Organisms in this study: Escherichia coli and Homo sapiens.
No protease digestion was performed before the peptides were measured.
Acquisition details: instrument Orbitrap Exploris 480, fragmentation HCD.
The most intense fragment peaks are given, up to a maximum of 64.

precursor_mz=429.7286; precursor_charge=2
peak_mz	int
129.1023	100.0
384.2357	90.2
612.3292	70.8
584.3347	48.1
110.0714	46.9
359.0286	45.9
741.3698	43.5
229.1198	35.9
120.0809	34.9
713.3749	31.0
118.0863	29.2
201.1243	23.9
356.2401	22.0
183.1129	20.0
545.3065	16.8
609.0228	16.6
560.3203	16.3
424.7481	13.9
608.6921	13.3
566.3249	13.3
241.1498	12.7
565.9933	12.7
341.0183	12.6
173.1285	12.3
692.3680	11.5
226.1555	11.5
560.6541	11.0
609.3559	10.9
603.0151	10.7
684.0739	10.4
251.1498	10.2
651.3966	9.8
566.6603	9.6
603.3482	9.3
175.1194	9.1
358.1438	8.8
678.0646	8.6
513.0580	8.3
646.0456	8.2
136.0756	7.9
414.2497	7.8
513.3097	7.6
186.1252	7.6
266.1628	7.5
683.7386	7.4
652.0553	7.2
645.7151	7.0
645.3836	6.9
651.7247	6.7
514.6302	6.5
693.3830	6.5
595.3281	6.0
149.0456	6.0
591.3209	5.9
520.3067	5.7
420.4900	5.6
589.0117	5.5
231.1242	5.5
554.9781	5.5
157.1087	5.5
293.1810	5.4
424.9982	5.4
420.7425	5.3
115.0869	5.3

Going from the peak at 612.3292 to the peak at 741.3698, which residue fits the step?
Gap: 129.0406 | Match: glutamate (E) | Residue mass: 129.0426

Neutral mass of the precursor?
857.443 Da; that is (m/z − 1.00728) times 2.

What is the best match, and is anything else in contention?
RAGVPMEV
P(correct): 0.98
Alternatives: -

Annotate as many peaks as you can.
y1 118.0863, y2-H2O 229.1198, b5²⁺ 241.1498, a4 356.2401, int PME 358.1438, b4 384.2357, a6 584.3347, b6 612.3292, a7 713.3749, b7 741.3698

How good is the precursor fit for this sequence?
The error is -0.3 ppm relative to the theoretical m/z of 429.7287.

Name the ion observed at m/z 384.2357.
Assignment for m/z 384.2357: b4, i.e. the first 4 residues (RAGV), charge 1+.

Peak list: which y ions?
y1.